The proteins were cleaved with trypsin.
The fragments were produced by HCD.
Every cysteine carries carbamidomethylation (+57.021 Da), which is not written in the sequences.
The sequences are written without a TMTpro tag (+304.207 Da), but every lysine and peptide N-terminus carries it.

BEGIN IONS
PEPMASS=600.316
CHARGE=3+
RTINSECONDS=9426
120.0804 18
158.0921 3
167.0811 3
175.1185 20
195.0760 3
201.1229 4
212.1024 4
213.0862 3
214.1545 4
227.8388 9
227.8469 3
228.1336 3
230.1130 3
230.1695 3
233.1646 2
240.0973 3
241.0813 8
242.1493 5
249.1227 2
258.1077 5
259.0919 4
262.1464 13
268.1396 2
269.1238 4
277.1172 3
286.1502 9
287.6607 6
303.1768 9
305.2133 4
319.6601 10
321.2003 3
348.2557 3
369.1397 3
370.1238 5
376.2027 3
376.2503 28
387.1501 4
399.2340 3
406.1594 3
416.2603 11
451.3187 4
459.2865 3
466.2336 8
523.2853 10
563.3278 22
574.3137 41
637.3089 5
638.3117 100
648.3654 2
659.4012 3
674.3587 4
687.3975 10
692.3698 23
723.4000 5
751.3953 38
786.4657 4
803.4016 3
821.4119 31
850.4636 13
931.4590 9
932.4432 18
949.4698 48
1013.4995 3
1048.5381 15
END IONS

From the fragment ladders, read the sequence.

Precursor record: m/z 600.316 | charge 3+ | neutral mass 1797.926 Da.

Reading the y ions from the C-terminus, with water plus a proton (19.018) as the start:
y1 175.1185: +156.1007 = R
y2 303.1768: +128.0583 = Q
y3 416.2603: +113.0835 = L/I
y4 563.3278: +147.0675 = F
y5 692.3698: +129.0420 = E
y6 821.4119: +129.0421 = E
y7 949.4698: +128.0579 = Q
y8 1048.5381: +99.0683 = V
Remaining mass between the last y ion and MH+: 750.40 = an unassigned stretch

With a proton (1.007) as the starting point, the b ladder from the N-terminus reads:
b1 376.2503: +375.2430 = A with the terminal +304.21
b2 523.2853: +147.0350 = M(+15.99)
b3 638.3117: +115.0264 = D
b4 751.3953: +113.0836 = L/I
b5 850.4636: +99.0683 = V

With a calculated mass of 1797.926 Da, AM(+15.99)DLVQEEFLQR is the matched peptide. These steps cannot tell L from I.

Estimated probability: 0.99
What each peak is:
638.3117	b3
949.4698	y7
574.3137	b3-64
751.3953	b4
821.4119	y6
376.2503	b1
692.3698	y5
563.3278	y4
175.1185	y1
120.0804	immonium F
932.4432	y7-17
1048.5381	y8
850.4636	b5
416.2603	y3
687.3975	b4-64
523.2853	b2
303.1768	y2
931.4590	y7-18
286.1502	y2-17
241.0813	int EE-18
466.2336	y7-18^2
723.4000	a4
258.1077	int QE
242.1493	int LQ
674.3587	y5-18
387.1501	int QEE
305.2133	tag ion
259.0919	int EE
786.4657	b5-64
214.1545	int LQ-28
228.1336	int VQ
803.4016	y6-18
240.0973	int QE-18
459.2865	b2-64
399.2340	y3-17
369.1397	int QEE-18
348.2557	a1
230.1130	int QE-28
158.0921	y1-17
277.1172	int EF
406.1594	int EEF
249.1227	int EF-28